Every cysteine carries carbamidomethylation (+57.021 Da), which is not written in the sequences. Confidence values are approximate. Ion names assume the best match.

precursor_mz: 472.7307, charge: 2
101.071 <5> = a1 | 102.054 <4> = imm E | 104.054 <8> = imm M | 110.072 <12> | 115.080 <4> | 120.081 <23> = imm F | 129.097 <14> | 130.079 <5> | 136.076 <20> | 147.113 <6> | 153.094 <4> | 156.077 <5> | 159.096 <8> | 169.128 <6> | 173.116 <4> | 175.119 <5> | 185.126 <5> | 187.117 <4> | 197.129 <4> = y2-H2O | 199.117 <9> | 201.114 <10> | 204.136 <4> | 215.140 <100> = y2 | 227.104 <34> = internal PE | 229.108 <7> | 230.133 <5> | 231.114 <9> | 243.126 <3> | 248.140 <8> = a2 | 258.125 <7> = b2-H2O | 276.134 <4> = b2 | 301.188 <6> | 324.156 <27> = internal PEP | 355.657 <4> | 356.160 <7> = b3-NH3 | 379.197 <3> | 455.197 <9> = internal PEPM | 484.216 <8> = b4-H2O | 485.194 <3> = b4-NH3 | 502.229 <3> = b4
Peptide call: QFPEPMPV (weak, 50%)
Neutral mass: 943.447 Da

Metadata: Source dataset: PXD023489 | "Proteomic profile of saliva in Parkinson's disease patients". The sample originates from Homo sapiens. Saliva in urea buffer, reduced with TCEP, alkylated with IAA, SP3 bead cleanup, trypsin/Lys-C digestion; nanoAcquity BEH C18 nanoLC (160 min gradient) coupled to Q Exactive, data-dependent top-12, label-free. The protein sample was treated with trypsin for digestion. MS used: Q Exactive.